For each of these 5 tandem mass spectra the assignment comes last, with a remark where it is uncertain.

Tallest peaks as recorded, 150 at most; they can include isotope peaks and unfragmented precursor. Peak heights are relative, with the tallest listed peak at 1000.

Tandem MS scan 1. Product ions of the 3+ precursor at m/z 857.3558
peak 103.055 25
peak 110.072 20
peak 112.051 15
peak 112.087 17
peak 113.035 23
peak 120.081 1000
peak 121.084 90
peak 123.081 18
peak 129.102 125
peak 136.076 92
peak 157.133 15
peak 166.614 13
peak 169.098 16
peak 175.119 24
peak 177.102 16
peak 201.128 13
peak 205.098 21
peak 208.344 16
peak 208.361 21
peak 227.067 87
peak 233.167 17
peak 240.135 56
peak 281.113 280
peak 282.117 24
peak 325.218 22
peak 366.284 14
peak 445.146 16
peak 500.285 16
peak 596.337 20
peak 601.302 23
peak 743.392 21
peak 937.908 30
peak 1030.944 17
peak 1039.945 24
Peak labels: no ion series assigned
Best hit: none found

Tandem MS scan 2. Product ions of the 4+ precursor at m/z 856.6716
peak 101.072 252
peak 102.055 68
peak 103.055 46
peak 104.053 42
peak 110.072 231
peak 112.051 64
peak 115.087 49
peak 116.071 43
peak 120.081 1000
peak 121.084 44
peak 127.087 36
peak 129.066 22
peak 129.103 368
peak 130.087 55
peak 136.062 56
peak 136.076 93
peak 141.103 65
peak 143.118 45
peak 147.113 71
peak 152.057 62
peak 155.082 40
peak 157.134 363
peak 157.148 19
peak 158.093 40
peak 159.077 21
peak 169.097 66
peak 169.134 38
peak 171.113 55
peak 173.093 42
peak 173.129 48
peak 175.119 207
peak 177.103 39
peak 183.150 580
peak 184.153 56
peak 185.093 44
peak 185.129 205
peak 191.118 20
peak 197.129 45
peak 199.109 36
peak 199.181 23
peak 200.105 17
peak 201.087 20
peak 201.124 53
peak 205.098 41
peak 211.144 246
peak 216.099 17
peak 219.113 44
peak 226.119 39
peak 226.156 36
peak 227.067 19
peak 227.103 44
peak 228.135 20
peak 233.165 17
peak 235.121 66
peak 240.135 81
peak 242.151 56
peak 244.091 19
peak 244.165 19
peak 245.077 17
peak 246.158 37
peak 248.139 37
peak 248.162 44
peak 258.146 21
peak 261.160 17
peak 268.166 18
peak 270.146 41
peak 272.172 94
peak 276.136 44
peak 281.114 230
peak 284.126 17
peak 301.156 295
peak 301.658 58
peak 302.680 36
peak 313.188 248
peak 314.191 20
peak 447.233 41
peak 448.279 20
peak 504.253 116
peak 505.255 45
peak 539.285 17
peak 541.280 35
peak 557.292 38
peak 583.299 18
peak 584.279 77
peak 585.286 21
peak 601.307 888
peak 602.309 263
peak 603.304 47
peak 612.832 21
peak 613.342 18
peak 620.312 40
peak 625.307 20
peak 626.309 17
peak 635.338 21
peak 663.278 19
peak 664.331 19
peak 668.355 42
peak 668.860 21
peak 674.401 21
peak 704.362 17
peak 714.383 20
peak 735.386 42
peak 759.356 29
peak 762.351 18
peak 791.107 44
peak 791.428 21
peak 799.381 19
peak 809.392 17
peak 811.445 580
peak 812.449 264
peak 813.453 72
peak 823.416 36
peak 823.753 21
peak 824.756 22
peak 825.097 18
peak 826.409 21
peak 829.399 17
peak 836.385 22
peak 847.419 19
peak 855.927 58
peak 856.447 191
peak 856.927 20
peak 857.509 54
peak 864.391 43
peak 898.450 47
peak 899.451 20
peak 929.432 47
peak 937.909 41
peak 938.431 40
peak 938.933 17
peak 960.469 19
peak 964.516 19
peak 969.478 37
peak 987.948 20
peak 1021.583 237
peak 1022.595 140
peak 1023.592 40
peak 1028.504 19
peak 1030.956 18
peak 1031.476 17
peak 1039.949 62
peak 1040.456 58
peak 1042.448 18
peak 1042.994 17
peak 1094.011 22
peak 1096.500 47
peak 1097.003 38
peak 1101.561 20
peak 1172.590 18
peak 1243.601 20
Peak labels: no ion series assigned
Best hit: no confident match

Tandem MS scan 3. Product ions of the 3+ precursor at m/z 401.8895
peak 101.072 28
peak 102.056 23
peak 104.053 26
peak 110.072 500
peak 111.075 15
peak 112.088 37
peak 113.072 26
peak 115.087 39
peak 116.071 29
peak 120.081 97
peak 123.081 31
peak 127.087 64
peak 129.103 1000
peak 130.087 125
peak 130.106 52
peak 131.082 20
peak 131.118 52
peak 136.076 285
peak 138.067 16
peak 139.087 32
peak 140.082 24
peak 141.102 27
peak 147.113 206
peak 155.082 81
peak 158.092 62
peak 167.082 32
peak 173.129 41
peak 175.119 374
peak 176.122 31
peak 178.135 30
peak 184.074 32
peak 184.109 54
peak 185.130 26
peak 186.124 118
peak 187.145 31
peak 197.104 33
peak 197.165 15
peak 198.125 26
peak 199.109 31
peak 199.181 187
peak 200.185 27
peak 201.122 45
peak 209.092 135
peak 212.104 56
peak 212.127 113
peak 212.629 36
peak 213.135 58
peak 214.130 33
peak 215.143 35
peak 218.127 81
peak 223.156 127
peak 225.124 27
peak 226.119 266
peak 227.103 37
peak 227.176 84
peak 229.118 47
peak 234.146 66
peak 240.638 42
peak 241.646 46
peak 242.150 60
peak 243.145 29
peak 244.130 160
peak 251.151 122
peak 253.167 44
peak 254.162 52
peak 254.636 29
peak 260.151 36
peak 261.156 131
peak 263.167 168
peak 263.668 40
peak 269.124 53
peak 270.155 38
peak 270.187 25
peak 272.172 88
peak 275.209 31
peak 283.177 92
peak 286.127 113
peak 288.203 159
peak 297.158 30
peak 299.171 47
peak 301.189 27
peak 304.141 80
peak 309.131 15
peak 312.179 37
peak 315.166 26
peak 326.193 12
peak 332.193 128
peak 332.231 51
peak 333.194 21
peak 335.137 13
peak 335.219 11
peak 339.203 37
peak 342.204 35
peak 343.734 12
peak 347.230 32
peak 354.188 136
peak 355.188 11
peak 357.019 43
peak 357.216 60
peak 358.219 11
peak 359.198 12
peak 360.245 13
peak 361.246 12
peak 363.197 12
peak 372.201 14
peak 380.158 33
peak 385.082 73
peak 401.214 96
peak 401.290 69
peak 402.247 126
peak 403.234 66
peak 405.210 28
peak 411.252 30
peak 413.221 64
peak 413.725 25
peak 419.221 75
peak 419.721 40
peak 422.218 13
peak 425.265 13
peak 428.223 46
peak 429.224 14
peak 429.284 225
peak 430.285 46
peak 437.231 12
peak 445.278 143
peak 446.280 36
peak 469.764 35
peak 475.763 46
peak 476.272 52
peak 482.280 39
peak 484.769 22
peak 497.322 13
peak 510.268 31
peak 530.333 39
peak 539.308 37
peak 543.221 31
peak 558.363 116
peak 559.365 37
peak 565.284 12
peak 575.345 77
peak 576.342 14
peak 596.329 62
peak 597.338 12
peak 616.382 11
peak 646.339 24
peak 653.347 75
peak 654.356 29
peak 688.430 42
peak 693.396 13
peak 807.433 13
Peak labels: no ion series assigned
Best hit: no peptide assigned

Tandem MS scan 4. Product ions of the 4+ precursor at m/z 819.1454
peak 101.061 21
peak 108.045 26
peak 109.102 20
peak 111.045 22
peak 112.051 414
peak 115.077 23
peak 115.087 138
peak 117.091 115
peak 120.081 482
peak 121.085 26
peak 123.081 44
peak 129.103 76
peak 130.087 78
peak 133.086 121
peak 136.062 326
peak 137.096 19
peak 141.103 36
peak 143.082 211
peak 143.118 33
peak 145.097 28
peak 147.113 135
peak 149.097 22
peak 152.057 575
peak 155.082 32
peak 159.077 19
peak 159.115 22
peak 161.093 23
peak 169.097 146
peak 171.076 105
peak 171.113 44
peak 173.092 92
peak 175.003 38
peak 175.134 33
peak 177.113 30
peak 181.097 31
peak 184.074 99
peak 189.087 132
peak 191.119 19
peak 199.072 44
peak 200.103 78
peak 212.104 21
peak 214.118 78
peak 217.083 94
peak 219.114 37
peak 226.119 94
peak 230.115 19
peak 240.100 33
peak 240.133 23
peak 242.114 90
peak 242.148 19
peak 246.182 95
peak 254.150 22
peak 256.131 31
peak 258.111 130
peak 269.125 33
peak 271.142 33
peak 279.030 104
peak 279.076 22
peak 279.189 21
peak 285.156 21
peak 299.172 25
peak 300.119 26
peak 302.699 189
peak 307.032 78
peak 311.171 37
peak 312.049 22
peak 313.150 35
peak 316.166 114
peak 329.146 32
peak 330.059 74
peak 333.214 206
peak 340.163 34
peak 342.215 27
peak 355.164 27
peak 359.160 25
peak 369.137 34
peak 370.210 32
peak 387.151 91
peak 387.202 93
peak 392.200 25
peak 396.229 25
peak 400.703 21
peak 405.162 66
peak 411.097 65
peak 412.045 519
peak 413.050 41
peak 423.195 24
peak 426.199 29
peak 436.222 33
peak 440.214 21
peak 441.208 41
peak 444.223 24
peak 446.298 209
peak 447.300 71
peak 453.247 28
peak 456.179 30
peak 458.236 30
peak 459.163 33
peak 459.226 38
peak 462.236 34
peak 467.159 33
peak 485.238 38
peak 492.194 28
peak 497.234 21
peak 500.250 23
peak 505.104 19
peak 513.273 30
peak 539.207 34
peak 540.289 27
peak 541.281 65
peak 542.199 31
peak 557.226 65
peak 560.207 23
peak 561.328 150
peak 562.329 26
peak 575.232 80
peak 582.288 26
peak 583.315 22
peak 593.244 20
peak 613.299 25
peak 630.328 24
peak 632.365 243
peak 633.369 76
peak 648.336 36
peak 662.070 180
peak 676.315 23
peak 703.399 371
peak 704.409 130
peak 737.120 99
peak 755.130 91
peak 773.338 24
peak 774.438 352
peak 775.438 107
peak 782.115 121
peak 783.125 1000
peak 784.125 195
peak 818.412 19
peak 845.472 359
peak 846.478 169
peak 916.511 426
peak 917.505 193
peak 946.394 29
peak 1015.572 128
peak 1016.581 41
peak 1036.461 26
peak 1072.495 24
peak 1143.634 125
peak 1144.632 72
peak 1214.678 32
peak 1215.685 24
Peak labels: no ion series assigned
Best hit: no reliable match

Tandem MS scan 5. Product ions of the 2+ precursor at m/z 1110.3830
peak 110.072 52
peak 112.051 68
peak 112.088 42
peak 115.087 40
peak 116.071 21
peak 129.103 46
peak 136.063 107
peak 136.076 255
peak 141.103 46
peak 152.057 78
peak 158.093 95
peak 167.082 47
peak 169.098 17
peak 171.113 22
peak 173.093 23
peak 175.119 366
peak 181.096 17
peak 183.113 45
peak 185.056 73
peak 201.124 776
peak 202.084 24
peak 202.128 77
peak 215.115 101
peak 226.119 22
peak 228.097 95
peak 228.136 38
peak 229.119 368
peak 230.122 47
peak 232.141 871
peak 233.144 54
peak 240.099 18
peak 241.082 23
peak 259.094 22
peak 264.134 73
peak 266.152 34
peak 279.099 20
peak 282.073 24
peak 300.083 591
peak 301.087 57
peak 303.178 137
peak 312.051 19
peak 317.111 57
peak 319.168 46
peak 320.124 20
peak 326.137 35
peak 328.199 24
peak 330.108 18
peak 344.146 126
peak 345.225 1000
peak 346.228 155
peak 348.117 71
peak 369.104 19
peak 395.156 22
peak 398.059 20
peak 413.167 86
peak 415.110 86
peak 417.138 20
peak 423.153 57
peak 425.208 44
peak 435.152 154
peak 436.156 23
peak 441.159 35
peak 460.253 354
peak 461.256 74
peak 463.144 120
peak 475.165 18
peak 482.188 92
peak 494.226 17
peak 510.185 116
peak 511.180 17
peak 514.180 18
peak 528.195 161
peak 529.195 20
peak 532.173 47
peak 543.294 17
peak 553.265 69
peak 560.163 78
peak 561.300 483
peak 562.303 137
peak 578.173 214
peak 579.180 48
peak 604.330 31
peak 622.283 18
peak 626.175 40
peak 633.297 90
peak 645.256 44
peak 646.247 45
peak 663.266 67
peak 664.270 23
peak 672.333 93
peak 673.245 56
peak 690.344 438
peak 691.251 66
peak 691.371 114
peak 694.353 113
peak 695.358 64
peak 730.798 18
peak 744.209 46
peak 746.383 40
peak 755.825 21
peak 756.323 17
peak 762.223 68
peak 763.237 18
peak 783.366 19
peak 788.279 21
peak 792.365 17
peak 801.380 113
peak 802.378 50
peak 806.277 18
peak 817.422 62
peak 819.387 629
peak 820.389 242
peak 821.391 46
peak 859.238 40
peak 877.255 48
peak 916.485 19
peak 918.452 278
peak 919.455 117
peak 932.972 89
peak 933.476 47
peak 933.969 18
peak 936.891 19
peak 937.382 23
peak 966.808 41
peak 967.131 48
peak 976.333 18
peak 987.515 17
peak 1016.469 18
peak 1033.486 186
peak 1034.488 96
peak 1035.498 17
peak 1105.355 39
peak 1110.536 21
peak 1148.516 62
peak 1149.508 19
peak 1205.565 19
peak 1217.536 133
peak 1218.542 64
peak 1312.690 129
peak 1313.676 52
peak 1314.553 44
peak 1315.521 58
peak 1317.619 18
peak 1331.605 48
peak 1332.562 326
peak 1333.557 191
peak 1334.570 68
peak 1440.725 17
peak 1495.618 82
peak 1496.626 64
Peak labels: no ion series assigned
Best hit: no confident match

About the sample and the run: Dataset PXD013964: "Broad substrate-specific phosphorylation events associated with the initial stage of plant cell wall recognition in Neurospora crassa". Species: Neurospora crassa. Digestion of the proteins employed trypsin. The instrument was Q Exactive.